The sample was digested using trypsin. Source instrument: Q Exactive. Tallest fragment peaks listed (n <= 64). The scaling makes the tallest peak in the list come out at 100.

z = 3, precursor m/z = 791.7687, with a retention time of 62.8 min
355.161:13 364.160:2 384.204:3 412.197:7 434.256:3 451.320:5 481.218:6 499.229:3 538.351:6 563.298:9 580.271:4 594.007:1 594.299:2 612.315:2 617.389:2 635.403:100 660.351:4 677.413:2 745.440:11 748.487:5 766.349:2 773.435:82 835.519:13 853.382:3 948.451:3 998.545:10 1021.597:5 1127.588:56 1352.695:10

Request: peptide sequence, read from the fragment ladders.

With m/z 791.7687 and charge 3+, the precursor has a neutral mass of 2372.284 Da.

Reading the y ions from the C-terminus, with water plus a proton (19.018) as the start:
y1 451.320: +432.302 = K(+304.21)
y2 538.351: +87.031 = S
y3 635.403: +97.052 = P
y4 748.487: +113.084 = L/I
y5 835.519: +87.032 = S
y6 1021.597: +186.078 = W
Subtracting the last y ion from MH+: 1351.69 = an unread stretch

We read the b series from the N-terminus, starting from a proton (1.007):
b1 434.256: +433.249 = E with the terminal +304.21
b2 563.298: +129.042 = E
b3 660.351: +97.053 = P
b4 773.435: +113.084 = L/I
b6 998.545: +225.110 = possibly P + Q (order not shown)
b7 1127.588: +129.043 = E
b9 1352.695: +225.107 = possibly P + Q (order not shown)

These steps get as far as [TMTpro]-EEPL<225.110>E<225.107>WSLPSK[TMTpro], leaving the gaps open. L = Leu or Ile.

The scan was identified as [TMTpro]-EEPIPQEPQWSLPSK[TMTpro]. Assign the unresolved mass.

The gap of 225.110 is PQ, calculated 225.111.
The gap of 225.107 is PQ, calculated 225.111.
Whole peptide: calculated 2372.287 Da, measured 2372.284.

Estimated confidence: almost certain, 99%
Marked peaks:
internal PQE	355.16
internal PQW	412.20
b1	434.26
y1	451.32
internal PQWS	499.23
y2	538.35
b2	563.30
internal PQEPQ	580.27
internal PQWSL	612.32
y3-H2O	617.39
y3	635.40
b3	660.35
a4	745.44
y4	748.49
internal PQEPQW	766.35
b4	773.44
y5	835.52
b6	998.55
y6	1021.60
b7	1127.59
b9	1352.70